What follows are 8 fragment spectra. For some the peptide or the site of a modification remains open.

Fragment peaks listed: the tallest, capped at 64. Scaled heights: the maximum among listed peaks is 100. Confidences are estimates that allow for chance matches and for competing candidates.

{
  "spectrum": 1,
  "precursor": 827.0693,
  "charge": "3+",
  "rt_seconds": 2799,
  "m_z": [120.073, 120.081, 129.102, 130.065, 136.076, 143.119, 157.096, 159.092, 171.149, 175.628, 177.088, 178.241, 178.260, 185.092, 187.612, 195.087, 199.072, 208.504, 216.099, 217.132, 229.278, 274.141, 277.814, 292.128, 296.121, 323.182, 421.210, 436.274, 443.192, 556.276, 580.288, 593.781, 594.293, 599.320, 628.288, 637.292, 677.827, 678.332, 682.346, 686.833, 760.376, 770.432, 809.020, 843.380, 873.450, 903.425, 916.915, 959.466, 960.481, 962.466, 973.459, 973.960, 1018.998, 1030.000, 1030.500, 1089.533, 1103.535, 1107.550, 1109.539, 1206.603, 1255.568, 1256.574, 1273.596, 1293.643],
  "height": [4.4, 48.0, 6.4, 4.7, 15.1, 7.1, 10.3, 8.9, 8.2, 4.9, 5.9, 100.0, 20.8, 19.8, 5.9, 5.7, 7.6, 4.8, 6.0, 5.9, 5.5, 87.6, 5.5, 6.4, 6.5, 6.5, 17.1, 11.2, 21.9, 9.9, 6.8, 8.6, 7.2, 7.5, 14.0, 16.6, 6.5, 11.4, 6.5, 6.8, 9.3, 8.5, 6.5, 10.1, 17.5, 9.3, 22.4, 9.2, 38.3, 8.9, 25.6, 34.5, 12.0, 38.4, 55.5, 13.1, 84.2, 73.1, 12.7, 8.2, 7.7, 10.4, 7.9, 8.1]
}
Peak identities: no ion series assigned
Putative IDs: no reliable match

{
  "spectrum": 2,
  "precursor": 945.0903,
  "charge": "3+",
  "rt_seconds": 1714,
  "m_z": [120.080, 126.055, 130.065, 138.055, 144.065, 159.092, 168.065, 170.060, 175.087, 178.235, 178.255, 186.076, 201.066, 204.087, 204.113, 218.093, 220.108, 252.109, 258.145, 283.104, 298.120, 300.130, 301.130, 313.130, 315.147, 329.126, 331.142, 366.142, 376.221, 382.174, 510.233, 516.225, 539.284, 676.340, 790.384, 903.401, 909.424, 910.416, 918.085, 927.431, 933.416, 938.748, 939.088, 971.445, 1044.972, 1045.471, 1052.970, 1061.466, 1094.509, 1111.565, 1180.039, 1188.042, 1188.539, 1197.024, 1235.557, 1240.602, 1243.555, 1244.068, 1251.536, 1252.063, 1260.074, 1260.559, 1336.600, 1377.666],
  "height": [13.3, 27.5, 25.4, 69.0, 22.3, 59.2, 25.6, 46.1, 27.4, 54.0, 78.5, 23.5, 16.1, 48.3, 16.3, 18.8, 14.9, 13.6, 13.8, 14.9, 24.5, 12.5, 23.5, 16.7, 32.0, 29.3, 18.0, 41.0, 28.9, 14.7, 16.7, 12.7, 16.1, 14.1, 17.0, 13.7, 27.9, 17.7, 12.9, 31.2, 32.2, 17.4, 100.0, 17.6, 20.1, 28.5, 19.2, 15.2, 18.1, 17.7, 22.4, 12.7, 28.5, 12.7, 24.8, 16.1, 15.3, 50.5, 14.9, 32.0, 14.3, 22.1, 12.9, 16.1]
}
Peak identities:
| m/z | ion |
|---|---|
| 376.221 | y3 |
| 539.284 | y4 |
| 676.340 | y5 |
| 790.384 | y6 |
| 927.431 | y7 |
| 1111.565 | y9 |
| 1240.602 | y10 |
| 1377.666 | y11 |
| 1052.970 | y17++ |
| 1188.042 | y20++ |
| 1252.063 | y21++ |
| 331.142 | b2 |
| 516.225 | b4 |
| 258.145 | y2-NH3 |
| 909.424 | y7-H2O |
| 910.416 | y7-NH3 |
| 1243.555 | y21-NH3++ |
| 313.130 | b2-H2O |
| 175.087 | a1 |
| 939.088 | precursor-H2O+++ |
| 300.130 | int QGN |
| 120.080 | imm F |
| 159.092 | imm W |
| 1188.539 | y20++ isotope |
Putative IDs: {"W[Oxidation]QQGNVFSC[Carbamidomethyl]SVM[Oxidation]HEALHNHYTQK": "outside chance, 30%"}

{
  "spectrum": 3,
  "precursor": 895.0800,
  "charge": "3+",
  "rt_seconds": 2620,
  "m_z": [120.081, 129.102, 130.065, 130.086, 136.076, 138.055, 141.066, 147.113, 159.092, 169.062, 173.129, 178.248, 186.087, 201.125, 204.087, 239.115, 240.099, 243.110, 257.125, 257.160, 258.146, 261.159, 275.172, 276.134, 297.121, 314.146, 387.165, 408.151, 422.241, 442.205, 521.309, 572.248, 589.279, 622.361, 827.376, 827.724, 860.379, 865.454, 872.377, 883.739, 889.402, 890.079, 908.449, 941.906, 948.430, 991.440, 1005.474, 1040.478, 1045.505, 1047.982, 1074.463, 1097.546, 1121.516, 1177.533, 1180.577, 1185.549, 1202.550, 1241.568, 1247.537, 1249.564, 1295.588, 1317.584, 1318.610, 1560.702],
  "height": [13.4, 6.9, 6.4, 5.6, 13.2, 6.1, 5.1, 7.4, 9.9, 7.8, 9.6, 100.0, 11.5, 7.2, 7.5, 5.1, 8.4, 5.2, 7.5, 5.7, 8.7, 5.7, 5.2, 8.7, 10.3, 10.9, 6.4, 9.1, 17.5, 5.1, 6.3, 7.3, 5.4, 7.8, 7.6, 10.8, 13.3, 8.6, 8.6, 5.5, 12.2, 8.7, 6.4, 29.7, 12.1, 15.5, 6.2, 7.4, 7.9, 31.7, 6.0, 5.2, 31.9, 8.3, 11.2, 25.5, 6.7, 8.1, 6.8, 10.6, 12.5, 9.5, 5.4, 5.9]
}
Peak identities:
| m/z | ion |
|---|---|
| 147.113 | y1 |
| 275.172 | y2 |
| 422.241 | y3 |
| 521.309 | y4 |
| 261.159 | y4++ |
| 622.361 | y5 |
| 865.454 | y7 |
| 1180.577 | y11 |
| 860.379 | y15++ |
| 941.906 | y16++ |
| 991.440 | y17++ |
| 1047.982 | y18++ |
| 1121.516 | y19++ |
| 1185.549 | y20++ |
| 1249.564 | y21++ |
| 186.087 | b2 |
| 314.146 | b3 |
| 442.205 | b4 |
| 589.279 | b5 |
| 129.102 | y1-H2O |
| 130.086 | y1-NH3 |
| 257.160 | y2-H2O |
| 258.146 | y2-NH3 |
| 169.062 | b2-NH3 |
| 297.121 | b3-NH3 |
| 572.248 | b5-NH3 |
| 889.402 | precursor-NH3+++ |
| 173.129 | int TV-CO |
| 201.125 | int TV |
| 243.110 | int NQ |
| 257.125 | int QQ |
| 276.134 | int QF |
| 120.081 | imm F |
| 136.076 | imm Y |
| 159.092 | imm W |
Putative IDs: {"ANQQFLVYC[Carbamidomethyl]EIDGSGNGWTVFQK, carrying a sodium ion in place of a proton (+21.982 Da) at an undetermined site": "probable, 90%"}

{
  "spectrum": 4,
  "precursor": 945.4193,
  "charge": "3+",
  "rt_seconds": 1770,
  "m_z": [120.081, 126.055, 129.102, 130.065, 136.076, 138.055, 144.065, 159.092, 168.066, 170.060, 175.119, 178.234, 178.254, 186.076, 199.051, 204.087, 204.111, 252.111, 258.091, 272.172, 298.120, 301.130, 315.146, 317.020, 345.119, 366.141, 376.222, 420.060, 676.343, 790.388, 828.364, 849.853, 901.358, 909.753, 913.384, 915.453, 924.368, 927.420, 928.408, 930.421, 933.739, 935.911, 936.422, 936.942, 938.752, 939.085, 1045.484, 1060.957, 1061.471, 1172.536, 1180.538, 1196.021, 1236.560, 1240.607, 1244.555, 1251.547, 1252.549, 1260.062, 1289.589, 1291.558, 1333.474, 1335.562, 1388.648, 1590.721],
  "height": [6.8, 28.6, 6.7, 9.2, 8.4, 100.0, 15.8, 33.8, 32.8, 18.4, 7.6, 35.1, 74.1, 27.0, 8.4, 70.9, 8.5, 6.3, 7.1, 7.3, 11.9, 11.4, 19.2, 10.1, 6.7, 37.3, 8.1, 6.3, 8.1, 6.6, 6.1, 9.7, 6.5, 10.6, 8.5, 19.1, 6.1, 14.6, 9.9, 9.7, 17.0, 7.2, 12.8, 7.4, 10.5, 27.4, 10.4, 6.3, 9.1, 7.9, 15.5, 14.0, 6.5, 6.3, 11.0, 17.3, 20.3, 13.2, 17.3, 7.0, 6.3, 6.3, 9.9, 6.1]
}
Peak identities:
| m/z | ion |
|---|---|
| 376.222 | y3 |
| 676.343 | y5 |
| 790.388 | y6 |
| 1240.607 | y10 |
| 1060.957 | y17++ |
| 1196.021 | y20++ |
| 315.146 | b2 |
| 129.102 | y1-H2O |
| 1251.547 | y21-H2O++ |
| 298.120 | b2-NH3 |
| 930.421 | b8-H2O |
| 1335.562 | b22-H2O++ |
| 120.081 | imm F |
| 136.076 | imm Y |
| 159.092 | imm W |
Putative IDs: {"WQEGNVFSC[Carbamidomethyl]SVM[Oxidation]H[Oxidation]EALHNHYTQK": "outside chance, 35%"}

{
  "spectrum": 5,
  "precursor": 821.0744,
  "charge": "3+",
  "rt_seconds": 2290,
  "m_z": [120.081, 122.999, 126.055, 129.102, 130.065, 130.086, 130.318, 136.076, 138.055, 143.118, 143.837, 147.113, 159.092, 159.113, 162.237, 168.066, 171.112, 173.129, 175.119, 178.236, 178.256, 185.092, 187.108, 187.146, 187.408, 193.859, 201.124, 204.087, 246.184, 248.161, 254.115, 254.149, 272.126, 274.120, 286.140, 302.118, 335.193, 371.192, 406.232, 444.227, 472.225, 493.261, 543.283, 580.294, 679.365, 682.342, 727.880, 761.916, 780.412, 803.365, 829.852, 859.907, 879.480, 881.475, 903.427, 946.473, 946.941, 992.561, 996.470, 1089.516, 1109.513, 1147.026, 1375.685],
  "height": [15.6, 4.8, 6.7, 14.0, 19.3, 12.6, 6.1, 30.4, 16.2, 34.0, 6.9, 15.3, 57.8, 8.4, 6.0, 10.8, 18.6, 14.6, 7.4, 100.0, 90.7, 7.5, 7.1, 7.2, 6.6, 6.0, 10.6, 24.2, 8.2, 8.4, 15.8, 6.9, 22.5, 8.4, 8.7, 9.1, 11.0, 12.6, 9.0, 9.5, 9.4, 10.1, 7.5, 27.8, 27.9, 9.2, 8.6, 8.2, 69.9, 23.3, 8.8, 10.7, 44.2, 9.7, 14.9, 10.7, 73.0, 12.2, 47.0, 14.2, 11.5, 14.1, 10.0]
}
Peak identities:
| m/z | ion |
|---|---|
| 147.113 | y1 |
| 248.161 | y2 |
| 335.193 | y3 |
| 406.232 | y4 |
| 493.261 | y5 |
| 580.294 | y6 |
| 679.365 | y7 |
| 780.412 | y8 |
| 879.480 | y9 |
| 992.561 | y10 |
| 129.102 | y1-H2O |
| 130.086 | y1-NH3 |
| 120.081 | imm F |
Putative IDs: {"DTAM[Oxidation]FFAHWGQGTLVTVSSASTK at M+3": "favoured, 75%", "DTAMFFAHW[Oxidation]GQGTLVTVSSASTK at M+3": "outside chance, 10%"}
These differ only in where the modification sits.

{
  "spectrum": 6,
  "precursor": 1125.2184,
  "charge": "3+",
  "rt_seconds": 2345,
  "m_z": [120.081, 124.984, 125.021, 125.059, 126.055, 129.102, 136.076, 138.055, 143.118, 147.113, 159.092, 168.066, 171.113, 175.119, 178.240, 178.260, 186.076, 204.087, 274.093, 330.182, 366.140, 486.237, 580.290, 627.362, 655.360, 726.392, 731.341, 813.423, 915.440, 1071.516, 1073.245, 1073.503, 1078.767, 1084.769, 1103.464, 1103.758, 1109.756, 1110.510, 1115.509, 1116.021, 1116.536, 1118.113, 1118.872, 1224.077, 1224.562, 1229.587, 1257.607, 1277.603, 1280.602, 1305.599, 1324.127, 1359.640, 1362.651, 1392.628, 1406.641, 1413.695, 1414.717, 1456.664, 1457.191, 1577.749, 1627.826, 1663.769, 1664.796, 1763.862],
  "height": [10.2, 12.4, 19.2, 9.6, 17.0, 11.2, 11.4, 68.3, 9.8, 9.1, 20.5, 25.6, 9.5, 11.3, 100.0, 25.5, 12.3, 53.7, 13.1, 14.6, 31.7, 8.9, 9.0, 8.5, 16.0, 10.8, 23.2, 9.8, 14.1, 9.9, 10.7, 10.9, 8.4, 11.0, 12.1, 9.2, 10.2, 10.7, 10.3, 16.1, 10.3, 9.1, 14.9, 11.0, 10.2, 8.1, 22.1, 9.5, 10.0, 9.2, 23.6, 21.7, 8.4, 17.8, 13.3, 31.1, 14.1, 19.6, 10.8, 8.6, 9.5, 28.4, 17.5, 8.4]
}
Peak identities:
| m/z | ion |
|---|---|
| 147.113 | y1 |
| 731.341 | y6 |
| 915.440 | y8 |
| 1071.516 | y9 |
| 1257.607 | y10 |
| 1413.695 | y12 |
| 1627.826 | y14 |
| 1224.077 | y21++ |
| 1280.602 | y22++ |
| 1324.127 | y23++ |
| 1359.640 | y24++ |
| 1456.664 | y26++ |
| 655.360 | b6 |
| 726.392 | b7 |
| 813.423 | b8 |
| 129.102 | y1-H2O |
| 330.182 | b3-H2O |
| 627.362 | a6 |
| 1118.872 | precursor-H2O+++ |
| 120.081 | imm F |
| 159.092 | imm W |
Putative IDs: {"FSLLGHASISC[Carbamidomethyl]TVENETIGVWRPSPPTC[Carbamidomethyl]EK at M+1": "probable, 90%"}

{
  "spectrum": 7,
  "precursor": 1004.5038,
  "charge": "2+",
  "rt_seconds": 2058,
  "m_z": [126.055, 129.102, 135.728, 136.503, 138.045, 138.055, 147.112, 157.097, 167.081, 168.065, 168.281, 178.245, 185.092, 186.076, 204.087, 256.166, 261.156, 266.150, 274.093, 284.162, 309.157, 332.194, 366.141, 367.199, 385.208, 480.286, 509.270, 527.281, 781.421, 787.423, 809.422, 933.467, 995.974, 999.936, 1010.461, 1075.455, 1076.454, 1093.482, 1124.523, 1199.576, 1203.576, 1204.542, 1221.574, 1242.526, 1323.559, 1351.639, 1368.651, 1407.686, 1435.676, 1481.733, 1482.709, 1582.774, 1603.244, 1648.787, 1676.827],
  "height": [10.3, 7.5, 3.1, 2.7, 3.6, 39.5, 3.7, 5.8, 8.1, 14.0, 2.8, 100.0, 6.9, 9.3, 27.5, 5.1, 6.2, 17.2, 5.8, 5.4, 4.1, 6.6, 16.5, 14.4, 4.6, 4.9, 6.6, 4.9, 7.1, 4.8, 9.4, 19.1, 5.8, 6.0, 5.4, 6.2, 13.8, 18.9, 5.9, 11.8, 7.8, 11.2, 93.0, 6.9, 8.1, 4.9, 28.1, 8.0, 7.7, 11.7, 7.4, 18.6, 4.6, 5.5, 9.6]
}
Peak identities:
| m/z | ion |
|---|---|
| 147.112 | y1 |
| 261.156 | y2 |
| 332.194 | y3 |
| 1124.523 | y10 |
| 1221.574 | y11 |
| 1368.651 | y12 |
| 1481.733 | y13 |
| 1582.774 | y14 |
| 933.467 | y17++ |
| 527.281 | b6 |
| 1435.676 | b14 |
| 1676.827 | b16 |
| 129.102 | y1-H2O |
| 1203.576 | y11-H2O |
| 1204.542 | y11-NH3 |
| 309.157 | b4-H2O |
| 509.270 | b6-H2O |
| 1407.686 | a14 |
| 266.150 | int PSV-H2O |
| 284.162 | int PSV |
| 385.208 | int PSVT |
Putative IDs: {"AAPSVTLFPPSSEELQANK and a sodium ion in place of a proton (+21.982 Da), position not fixed by the fragments": "probable, 90%"}

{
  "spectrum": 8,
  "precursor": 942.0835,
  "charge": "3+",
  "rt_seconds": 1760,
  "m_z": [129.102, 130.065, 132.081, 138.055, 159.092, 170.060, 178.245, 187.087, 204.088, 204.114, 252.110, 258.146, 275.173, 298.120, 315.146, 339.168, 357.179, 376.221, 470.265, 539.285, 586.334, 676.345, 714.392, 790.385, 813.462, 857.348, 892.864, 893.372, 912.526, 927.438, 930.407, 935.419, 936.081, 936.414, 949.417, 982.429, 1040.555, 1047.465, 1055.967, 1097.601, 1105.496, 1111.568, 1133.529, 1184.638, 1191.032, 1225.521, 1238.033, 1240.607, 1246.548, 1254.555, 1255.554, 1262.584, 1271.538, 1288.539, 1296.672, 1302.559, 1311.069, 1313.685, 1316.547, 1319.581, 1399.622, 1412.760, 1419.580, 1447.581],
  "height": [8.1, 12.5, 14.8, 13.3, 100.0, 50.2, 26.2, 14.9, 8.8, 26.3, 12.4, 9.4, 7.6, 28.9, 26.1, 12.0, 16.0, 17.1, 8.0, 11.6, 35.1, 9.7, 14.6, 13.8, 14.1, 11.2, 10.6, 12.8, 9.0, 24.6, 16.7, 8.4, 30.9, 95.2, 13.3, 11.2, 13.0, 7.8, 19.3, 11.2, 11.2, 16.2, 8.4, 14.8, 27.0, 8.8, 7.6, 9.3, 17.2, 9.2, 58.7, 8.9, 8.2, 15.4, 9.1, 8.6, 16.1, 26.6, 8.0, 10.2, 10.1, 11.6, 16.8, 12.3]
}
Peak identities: no ion series assigned
Putative IDs: unassigned

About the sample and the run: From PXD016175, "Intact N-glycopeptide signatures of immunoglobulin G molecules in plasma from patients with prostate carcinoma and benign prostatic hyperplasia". Taxon: Homo sapiens. Protein cleavage by trypsin. Instrument = Orbitrap Fusion Lumos; fragmentation = HCD.